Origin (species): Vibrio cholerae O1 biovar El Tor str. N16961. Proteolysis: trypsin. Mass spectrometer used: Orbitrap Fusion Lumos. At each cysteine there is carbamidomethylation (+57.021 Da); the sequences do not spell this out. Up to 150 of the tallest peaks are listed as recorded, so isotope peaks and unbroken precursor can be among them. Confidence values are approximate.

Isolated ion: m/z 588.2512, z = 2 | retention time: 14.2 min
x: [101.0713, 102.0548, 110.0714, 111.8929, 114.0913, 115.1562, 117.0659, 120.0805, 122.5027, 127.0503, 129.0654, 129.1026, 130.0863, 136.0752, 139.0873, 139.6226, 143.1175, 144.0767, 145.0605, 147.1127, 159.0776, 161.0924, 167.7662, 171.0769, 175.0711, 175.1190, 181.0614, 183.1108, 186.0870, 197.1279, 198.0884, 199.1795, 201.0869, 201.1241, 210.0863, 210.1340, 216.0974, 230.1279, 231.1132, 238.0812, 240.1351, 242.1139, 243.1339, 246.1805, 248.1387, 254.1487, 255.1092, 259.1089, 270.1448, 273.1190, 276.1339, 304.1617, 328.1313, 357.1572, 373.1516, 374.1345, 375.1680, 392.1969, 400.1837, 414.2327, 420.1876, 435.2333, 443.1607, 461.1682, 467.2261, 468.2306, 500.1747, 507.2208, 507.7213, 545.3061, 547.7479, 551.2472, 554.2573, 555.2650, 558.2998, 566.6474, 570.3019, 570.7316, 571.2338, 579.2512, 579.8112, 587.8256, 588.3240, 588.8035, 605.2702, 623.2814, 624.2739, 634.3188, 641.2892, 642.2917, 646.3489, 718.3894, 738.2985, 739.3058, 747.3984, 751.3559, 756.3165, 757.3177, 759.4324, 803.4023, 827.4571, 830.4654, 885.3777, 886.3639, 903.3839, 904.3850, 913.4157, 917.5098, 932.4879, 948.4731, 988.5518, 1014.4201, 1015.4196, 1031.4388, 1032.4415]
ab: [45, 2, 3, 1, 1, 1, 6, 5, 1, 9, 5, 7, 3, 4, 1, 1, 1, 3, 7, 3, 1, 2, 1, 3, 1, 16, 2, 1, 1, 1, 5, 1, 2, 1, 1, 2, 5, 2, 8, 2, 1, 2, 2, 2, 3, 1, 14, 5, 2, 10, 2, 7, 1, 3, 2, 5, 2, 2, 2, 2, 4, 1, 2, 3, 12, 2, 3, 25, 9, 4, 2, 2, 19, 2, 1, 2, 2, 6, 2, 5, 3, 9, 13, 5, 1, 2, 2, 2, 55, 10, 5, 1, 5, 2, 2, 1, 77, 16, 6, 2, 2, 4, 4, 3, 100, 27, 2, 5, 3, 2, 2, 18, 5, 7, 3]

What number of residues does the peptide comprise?
Number of residues: 10.

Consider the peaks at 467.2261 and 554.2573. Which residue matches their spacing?
The interval measures 87.0312 and matches serine (S), residue mass 87.0320.

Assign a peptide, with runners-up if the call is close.
1. GSQFDSSYER 99%

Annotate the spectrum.
101.0713 (imm(Q)); 102.0548 (imm(E)); 117.0659 (a2); 120.0805 (imm(F)); 127.0503 (b2-H2O); 136.0752 (imm(Y)); 145.0605 (b2); 175.0711 (int. SS); 175.1190 (y1); 198.0884 (int. SQ-H2O); 216.0974 (int. SQ); 248.1387 (int. QF-CO); 255.1092 (b3-H2O); 273.1190 (b3); 276.1339 (int. QF); 304.1617 (y2); 420.1876 (b4); 467.2261 (y3); 468.2306 (y3 isotope); 507.2208 (y8-H2O(2+)); 507.7213 (y8-H2O(2+) isotope); 554.2573 (y4); 555.2650 (y4 isotope); 579.2512 (prec-H2O(2+)); 623.2814 (y5-H2O); 641.2892 (y5); 642.2917 (y5 isotope); 738.2985 (y6-H2O); 739.3058 (y6-H2O isotope); 756.3165 (y6); 757.3177 (y6 isotope); 885.3777 (y7-H2O); 886.3639 (y7-NH3); 903.3839 (y7); 904.3850 (y7 isotope); 1014.4201 (y8-NH3); 1015.4196 (y8-NH3 isotope); 1031.4388 (y8); 1032.4415 (y8 isotope)